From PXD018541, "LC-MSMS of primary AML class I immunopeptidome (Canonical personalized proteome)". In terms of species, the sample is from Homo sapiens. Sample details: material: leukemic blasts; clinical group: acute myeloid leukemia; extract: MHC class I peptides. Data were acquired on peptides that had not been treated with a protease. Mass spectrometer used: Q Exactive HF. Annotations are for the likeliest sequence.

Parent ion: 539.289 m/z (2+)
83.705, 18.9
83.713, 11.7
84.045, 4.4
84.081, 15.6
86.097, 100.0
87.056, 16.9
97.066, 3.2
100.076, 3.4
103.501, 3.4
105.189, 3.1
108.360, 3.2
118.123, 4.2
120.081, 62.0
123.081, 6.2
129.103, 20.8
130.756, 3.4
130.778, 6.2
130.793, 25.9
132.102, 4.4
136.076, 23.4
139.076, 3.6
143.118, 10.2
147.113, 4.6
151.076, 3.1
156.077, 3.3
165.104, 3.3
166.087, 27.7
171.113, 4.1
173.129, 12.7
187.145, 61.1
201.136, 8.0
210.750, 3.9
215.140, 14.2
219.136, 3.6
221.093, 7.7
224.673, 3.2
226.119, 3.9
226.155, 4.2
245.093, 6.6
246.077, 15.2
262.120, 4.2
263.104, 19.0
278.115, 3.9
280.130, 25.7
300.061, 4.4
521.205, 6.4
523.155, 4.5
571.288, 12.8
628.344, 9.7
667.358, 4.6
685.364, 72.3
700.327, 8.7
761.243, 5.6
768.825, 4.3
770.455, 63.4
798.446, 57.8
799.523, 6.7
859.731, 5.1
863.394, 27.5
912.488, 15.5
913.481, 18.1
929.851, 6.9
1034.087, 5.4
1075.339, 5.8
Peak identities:
86.097 → L/I immonium
87.056 → N immonium
120.081 → F immonium
143.118 → internal GI-CO
166.087 → y1
171.113 → internal GI
262.120 → y2-H2O
263.104 → y2-NH3
280.130 → y2
628.344 → b6
667.358 → b7-H2O
685.364 → b7
770.455 → a8
798.446 → b8
912.488 → b9
Potential peptides:
1) RPVSSTGINF	high
2) KPTDSRINF	very low
More than one sequence is compatible with the scan.
Molecular formula: C47H76N14O15
Calculated mass: 1076.5615 Da
Neutral mass: 1076.563 Da